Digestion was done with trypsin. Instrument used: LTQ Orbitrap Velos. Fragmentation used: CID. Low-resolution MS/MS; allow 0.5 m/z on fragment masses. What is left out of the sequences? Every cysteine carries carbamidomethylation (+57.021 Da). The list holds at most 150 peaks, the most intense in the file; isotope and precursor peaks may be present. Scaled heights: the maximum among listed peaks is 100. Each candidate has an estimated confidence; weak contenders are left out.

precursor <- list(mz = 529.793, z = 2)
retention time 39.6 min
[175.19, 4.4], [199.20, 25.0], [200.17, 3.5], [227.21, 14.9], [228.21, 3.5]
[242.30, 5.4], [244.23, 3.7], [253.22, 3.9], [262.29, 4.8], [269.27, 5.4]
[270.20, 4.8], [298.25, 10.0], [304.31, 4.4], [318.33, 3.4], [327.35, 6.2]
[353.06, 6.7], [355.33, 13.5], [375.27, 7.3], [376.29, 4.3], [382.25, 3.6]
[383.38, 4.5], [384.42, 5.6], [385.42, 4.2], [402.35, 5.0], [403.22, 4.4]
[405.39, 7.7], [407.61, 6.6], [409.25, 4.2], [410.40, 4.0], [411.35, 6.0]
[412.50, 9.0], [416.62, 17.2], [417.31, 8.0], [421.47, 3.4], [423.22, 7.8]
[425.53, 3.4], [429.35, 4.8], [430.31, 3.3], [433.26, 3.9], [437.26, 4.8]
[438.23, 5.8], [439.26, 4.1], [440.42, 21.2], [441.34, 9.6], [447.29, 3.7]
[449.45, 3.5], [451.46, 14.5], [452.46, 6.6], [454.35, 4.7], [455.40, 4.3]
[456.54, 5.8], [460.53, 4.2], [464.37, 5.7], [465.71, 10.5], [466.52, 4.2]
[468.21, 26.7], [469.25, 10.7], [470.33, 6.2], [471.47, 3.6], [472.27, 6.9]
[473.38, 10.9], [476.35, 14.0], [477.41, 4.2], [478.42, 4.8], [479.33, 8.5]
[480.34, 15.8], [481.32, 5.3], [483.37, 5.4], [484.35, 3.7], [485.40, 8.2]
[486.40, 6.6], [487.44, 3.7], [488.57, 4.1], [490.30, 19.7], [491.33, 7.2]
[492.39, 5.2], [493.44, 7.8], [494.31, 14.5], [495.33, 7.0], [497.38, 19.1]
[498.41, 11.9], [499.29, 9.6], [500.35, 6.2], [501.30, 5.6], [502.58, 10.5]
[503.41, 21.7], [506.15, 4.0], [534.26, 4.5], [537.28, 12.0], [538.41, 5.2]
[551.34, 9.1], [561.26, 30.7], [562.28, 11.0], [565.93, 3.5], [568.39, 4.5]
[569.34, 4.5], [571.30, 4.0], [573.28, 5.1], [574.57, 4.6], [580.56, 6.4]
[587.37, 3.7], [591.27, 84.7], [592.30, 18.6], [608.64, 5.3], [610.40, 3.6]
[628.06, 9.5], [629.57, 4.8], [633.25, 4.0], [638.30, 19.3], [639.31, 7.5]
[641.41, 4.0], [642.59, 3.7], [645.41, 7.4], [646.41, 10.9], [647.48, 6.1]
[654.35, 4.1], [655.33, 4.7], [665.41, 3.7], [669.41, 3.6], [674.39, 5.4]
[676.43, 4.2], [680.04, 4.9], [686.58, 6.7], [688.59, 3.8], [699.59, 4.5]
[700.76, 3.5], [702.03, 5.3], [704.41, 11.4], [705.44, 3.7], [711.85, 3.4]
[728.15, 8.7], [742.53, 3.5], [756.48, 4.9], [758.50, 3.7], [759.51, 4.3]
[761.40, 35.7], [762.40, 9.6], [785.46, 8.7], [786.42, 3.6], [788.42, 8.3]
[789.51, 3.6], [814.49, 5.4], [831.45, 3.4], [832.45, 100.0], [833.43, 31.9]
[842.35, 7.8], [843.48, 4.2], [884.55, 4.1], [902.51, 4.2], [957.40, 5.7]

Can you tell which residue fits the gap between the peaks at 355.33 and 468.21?
The gap amounts to 112.88; the matching residue is leucine or isoleucine (L/I) at residue mass 113.08.

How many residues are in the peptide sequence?
10 residues in total.

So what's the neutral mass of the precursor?
Computed: 1057.571 Da. Method: (m/z − 1.00728) × 2.

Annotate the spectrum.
{"175.19": "y1", "534.26": "y4", "591.27": "y5", "704.41": "y6", "761.40": "y7", "832.45": "y8", "473.38": "y9 2+", "227.21": "b2", "298.25": "b3", "355.33": "b4", "468.21": "b5", "654.35": "b7", "884.55": "b9", "573.28": "y5-H2O", "199.20": "a2", "497.38": "a6", "469.25": "b5 isotope", "592.30": "y5 isotope", "705.44": "y6 isotope", "762.40": "y7 isotope", "833.43": "y8 isotope"}

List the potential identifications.
LLAGLGETER [99%]

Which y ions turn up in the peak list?
y1, y4, y5, y6, y7, y8 and y9.

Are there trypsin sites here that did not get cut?
Missed cleavages: none.

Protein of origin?
Heme biosynthesis protein (PP_0189, Q88RE2), residues 376 to 385.